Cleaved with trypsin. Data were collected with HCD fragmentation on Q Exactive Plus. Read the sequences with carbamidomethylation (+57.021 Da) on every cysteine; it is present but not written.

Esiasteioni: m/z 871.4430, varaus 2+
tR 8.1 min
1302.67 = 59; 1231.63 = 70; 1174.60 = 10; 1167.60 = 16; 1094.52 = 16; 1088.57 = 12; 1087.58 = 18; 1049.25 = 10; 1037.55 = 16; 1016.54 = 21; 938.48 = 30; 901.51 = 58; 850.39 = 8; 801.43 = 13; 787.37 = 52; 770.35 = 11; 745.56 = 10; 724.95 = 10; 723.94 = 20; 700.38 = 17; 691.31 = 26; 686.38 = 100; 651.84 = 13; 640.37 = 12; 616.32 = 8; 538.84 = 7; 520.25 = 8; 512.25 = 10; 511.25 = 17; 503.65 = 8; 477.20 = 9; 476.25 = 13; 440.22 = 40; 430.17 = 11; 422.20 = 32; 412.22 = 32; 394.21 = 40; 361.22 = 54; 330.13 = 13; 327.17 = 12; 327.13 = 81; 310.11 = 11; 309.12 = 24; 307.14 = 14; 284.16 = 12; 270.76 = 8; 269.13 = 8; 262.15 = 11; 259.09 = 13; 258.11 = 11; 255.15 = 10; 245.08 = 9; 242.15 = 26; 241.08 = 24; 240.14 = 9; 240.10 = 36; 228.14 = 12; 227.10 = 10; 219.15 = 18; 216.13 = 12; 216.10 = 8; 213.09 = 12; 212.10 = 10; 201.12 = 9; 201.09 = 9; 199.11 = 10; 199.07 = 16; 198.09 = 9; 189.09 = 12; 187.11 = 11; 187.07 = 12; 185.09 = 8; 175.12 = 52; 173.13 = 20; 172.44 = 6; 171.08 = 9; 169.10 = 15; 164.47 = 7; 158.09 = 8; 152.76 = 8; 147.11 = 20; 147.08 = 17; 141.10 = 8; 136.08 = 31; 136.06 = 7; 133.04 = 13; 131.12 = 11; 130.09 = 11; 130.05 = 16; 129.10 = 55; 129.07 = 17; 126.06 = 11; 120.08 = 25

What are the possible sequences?
(-17.03)-QQSIAGSADSKPIDVSR - firm, 99%

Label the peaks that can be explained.
ion	m/z
y1+	175.12
y2+	262.15
y3+	361.22
y4+	476.25
y6+	686.38
y8+	901.51
y9+	1016.54
y10+	1087.58
y11+	1174.60
y12+	1231.63
y12++	616.32
y13+	1302.67
y13++	651.84
b2+	240.10
b3+	327.13
b4+	440.22
b5+	511.25
y1-NH3+	158.09
b3-H2O+	309.12
b3-NH3+	310.11
b4-H2O+	422.20
a2+	212.10
a4+	412.22
int AG	129.07
int VS-H2O	169.10
int SI-CO	173.13
int AD	187.07
int VS	187.11
int QS-H2O	198.09
int SI	201.12
int QS	216.10
int SK	216.13
int IAG	242.15

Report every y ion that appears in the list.
y1, y2, y3, y4, y6, y8, y9, y10, y11, y12 and y13.

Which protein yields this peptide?
Aminoacyl tRNA synthase complex-interacting multifunctional protein 1 (AIMP1, Q12904), residues 138 to 154.